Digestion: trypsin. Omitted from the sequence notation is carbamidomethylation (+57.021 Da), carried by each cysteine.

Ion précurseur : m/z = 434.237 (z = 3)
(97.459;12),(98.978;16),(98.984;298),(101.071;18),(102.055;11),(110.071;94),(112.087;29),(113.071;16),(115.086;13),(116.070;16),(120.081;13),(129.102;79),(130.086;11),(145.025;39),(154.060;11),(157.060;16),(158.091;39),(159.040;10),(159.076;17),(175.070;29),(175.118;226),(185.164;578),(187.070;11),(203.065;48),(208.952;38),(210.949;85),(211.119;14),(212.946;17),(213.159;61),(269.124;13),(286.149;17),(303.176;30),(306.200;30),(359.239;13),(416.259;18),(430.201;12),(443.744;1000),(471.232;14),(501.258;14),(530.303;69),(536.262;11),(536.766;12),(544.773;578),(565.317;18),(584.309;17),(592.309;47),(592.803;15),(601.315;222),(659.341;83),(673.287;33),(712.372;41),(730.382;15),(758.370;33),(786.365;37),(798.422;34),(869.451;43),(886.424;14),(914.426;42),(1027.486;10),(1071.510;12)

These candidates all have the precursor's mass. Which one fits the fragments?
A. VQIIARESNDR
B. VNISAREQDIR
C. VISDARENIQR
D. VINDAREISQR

C, VISDARENIQR. Matching b and y ions: 2 for A, 2 for B, 10 for C and 6 for D.

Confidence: 99%
Explained peaks: 443.744 -> y7(2+); 185.164 -> a2; 544.773 -> y9(2+); 175.118 -> y1; 601.315 -> y10(2+); 659.341 -> y5; 530.303 -> y4; 213.159 -> b2; 203.065 -> internal SD; 592.309 -> y10-H2O(2+); 869.451 -> y7-NH3; 158.091 -> y1-NH3; 798.422 -> y6-NH3; 303.176 -> y2; 112.087 -> immonium R-NH3; 175.070 -> internal SD-CO; 101.071 -> immonium Q; 416.259 -> y3; 159.076 -> internal DA-CO; 286.149 -> y2-NH3; 592.803 -> y10-NH3(2+); 471.232 -> internal AREN; 501.258 -> y8(2+); 536.766 -> y9-NH3(2+) M+1; 1071.510 -> y9-NH3; 430.201 -> internal SDAR; 102.055 -> immonium E; 187.070 -> internal DA; 536.262 -> y9-NH3(2+)